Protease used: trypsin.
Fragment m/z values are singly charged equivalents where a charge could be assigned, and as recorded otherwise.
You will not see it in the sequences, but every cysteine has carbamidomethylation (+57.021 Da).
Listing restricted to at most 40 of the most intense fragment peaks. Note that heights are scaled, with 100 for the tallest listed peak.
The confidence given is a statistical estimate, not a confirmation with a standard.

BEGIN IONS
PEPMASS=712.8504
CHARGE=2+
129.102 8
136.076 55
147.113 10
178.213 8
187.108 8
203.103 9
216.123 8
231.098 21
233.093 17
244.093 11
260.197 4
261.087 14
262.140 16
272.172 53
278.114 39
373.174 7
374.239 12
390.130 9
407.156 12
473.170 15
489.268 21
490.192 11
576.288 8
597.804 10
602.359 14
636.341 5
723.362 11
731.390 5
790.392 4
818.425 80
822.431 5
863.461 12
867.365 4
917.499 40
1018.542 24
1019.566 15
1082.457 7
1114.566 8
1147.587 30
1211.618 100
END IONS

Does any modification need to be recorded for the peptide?
None to report.

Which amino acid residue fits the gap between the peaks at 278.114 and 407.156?
Peak-to-peak difference 129.042; matches glutamate (E), residue mass 129.043.

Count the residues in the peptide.
12 residues.

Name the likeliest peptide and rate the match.
YNETVSELDNLK (very high, 99%)

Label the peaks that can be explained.
129.10 (y1-H2O), 136.08 (immonium Y), 147.11 (y1), 187.11 (int. VS), 203.10 (int. ET-CO), 231.10 (int. ET), 244.09 (int. NE), 260.20 (y2), 261.09 (b2-NH3), 278.11 (b2), 374.24 (y3), 390.13 (b3-NH3), 407.16 (b3), 489.27 (y4), 490.19 (b4-H2O), 731.39 (y6), 818.43 (y7), 917.50 (y8), 1018.54 (y9), 1147.59 (y10)

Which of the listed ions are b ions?
b2 and b3.

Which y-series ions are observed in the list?
y1, y2, y3, y4, y6, y7, y8, y9 and y10.

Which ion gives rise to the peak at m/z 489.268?
The ion y4 gives the peak at m/z 489.268; it corresponds to the last 4 residues (DNLK), charge 1+.

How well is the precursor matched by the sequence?
The m/z should be 712.8488 in theory, so the error is +2.2 ppm.